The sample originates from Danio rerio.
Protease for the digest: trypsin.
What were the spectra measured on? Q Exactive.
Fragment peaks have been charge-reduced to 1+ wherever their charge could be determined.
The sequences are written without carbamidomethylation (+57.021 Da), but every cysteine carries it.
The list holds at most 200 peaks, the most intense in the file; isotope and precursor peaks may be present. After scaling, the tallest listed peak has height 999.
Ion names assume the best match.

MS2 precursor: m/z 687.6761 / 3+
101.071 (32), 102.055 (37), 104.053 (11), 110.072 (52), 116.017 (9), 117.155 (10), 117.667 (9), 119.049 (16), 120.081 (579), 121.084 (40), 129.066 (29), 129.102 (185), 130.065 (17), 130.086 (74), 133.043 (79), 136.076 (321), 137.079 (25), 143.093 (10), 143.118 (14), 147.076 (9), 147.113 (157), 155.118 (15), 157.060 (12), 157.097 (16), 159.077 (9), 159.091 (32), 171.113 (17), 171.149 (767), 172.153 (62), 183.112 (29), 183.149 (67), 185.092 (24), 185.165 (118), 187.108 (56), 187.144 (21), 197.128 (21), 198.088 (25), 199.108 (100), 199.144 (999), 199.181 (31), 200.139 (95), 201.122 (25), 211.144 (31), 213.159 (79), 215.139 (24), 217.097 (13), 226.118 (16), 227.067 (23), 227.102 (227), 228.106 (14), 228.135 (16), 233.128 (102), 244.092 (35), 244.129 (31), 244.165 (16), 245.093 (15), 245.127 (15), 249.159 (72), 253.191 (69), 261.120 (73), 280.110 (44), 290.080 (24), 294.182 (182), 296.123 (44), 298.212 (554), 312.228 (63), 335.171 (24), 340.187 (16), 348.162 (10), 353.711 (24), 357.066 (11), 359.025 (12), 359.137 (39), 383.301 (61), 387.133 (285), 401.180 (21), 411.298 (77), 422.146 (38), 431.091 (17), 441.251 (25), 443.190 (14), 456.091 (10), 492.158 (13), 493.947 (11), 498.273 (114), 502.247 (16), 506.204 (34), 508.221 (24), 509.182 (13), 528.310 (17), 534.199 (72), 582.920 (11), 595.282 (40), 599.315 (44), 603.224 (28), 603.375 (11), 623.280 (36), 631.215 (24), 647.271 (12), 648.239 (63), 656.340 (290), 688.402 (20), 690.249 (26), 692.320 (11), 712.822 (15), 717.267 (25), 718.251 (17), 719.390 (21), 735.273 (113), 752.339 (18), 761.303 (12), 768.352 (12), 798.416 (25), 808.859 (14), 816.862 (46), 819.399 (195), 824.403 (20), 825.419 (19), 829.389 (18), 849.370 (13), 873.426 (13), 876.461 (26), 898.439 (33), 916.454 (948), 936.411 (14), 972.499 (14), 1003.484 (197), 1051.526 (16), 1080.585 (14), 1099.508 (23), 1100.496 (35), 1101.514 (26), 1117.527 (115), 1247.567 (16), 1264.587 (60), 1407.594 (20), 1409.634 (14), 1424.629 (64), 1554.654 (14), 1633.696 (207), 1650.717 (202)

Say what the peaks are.
147.113 y1 +K, 294.182 y2 +F, 441.251 y3 +F, 498.273 y4 +G, 599.315 y5 +T, 656.340 y6 +G, 819.399 y7 +Y, 916.454 y8 +P, 1003.484 y9 +S, 502.247 y9^2, 1117.527 y10 +N, 1264.587 y11 +F, 1424.629 y12 +C, 712.822 y12^2, 1650.717 y14 +PE, 199.144 b2 +VV, 298.212 b3 +V, 411.298 b4 +L, 129.102 y1-H2O, 130.086 y1-NH3, 898.439 y8-H2O, 1099.508 y10-H2O, 1100.496 y10-NH3, 1247.567 y11-NH3, 1407.594 y12-NH3, 1633.696 y14-NH3, 816.862 y14-H2O^2, 171.149 a2, 383.301 a4, 157.097 SP-CO internal, 159.077 GT internal, 183.149 LP-CO internal, 185.092 SP internal, 185.165 VL-CO internal, 199.108 PE-CO internal, 211.144 LP internal, 213.159 VL internal, 227.102 PE internal, 290.080 EC internal, 312.228 VVL internal, 340.187 LPE internal, 387.133 PEC internal, 422.146 CFN internal, 509.182 CFNS internal, 534.199 PECF internal, 623.280 PYGTGF internal, 735.273 PECFNS internal, 102.055 immonium E, 120.081 immonium F, 133.043 immonium C(cam), 136.076 immonium Y, 121.084 immonium F 13C, 137.079 immonium Y 13C, 172.153 a2 13C, 228.106 PE internal 13C

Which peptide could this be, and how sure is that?
1. VVVLPECFNSPYGTGFFK 99%

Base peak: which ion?
The m/z 199.144 peak is b2, meaning the first 2 residues (VV), charge 1+.

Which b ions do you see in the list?
b2, b3 and b4.